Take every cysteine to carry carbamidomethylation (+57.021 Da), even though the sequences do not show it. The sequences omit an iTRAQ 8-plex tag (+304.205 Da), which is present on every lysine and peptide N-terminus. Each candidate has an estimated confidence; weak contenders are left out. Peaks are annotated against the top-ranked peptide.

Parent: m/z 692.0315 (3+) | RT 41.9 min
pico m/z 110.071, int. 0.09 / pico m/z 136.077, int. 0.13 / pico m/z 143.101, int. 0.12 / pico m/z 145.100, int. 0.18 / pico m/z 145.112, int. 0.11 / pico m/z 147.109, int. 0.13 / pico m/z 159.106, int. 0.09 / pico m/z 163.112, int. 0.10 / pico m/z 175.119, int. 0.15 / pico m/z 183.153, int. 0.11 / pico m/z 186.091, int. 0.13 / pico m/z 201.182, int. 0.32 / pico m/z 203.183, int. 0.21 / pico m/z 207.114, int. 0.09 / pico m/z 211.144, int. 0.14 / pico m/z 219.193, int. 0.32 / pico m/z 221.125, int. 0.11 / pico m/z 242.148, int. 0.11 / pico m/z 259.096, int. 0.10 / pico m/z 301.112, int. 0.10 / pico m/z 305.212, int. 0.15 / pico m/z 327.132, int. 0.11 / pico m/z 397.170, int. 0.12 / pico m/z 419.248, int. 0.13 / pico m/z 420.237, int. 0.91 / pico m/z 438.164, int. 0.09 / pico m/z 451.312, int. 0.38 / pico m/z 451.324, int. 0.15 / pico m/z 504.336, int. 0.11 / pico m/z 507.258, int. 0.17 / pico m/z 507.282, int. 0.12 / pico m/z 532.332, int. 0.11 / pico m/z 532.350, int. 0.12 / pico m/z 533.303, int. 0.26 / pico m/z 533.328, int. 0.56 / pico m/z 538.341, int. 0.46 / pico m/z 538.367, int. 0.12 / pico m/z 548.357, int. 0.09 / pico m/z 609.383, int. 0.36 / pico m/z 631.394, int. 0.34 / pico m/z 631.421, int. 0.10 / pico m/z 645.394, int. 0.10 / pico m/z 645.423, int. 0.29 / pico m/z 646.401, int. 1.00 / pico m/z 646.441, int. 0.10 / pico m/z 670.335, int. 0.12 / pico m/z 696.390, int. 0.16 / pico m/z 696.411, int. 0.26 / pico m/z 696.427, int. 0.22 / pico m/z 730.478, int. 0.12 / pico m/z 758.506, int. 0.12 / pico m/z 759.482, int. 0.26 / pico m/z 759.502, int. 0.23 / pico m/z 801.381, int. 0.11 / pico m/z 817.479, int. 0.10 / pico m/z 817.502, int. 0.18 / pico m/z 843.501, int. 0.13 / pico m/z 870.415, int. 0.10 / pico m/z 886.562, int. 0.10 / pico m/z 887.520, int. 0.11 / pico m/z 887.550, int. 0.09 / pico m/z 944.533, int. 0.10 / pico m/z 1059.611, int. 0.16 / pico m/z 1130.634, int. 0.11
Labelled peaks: {"y1": 175.119, "y5": 631.394, "y6": 730.478, "y7": 817.502, "b2": 507.282, "b3": 670.335, "b4": 801.381, "b5-H2O": 870.415, "imm Y": 136.077, "tag ion": 305.212}
Top candidate: SN[Deamidated]YMSAGQISVPIVFR (strong, 85%)
PTMs: deamidation on N2
Elemental formula: C86[13C]7H148N23[15N]O27S
Theoretical neutral mass: 2073.0872 Da
Bonds covered: 7 of 15
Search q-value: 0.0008
Residues the ladder does not order: S1-N2, S5-I9, P12-F15

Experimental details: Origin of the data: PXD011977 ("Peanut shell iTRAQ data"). Species of origin: Arachis hypogaea. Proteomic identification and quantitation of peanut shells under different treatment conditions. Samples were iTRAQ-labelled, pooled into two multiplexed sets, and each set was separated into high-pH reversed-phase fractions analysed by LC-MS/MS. Conditions of this sample: run type: fraction series; material: shell; extract: high-pH reversed-phase peptide fraction; itraq channels: mixed treatment conditions. Enzymatic digestion was performed using trypsin. Analysis was carried out on TripleTOF 5600.